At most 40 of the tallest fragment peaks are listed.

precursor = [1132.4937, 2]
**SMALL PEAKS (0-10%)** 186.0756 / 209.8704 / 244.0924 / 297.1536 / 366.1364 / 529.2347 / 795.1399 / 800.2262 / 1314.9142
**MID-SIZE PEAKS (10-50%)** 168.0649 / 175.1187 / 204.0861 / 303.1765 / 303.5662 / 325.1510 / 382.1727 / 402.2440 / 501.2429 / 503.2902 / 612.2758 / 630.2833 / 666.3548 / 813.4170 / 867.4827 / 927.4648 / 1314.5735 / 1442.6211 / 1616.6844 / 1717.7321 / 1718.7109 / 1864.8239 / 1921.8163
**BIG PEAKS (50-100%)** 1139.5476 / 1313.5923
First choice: EGGVGFTC[Propionamide]EC[Propionamide]PDNFYTVQR, probability 0.99
PTMs: propionamide on C8 and propionamide on C10; Calculated monoisotopic mass: 2262.9674 Da; Mass error: +2.4 ppm; Matched intensity: 68%; Protein: Low-density lipoprotein receptor-related protein 2 (LRP2, F1N6H1); Organism: Bos taurus; Measured neutral mass: 2262.973 Da
Labelled peaks:
175.12: y(1)
303.18: y(2)
402.24: y(3)
503.29: y(4)
666.35: y(5)
813.42: y(6)
927.46: y(7)
1139.55: y(9)
1313.59: y(10)
1442.62: y(11)
1616.68: y(12)
1717.73: y(13)
1921.82: y(15)
244.09: b(3)
325.15: b(4)-H2O
382.17: b(5)-H2O
529.23: b(6)-H2O
630.28: b(7)-H2O

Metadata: organism=Bos taurus. Sample conditions: strain: German Holstein; material: kidney cortex and medulla; medium: total mixed ration, 15% crude protein. The protease here was trypsin. Instrument: Q Exactive HF.